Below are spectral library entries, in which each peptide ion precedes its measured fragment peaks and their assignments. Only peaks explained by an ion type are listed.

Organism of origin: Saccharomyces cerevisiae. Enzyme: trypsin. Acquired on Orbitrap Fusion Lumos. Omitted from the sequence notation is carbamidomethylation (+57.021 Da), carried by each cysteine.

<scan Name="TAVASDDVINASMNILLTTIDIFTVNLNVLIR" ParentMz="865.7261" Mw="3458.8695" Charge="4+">
<mz>120.081 145.097 173.092 175.119 199.180 227.175 228.134 272.160 288.203 343.197 401.286 431.213 614.398 660.283 727.482 741.341 759.353 841.525 872.434 940.594 986.481 1041.642 1057.520 1126.539 1170.702 1188.710 1301.792 1389.628 1416.823 1529.901</mz>
<ab>17 13 27 19 9 10 16 21 14 12 18 18 34 12 18 12 27 100 22 43 10 74 16 20 9 91 12 10 37 11</ab>
<assignment>"imm(F)" "a_2" "b_2" "y_1" "internal IL-CO" "internal IL" "internal IN" "b_3" "y_2" "b_4" "y_3" "internal TTID" "y_5" "b_7" "y_6" "b_8-H2O" "b_8" "y_7" "b_9" "y_8" "b_10" "y_9" "b_11" "b_12-H2O" "y_10-H2O" "y_10" "y_11" "b_14" "y_12" "y_13"</assignment>
</scan>
Assignment confidence: 0.99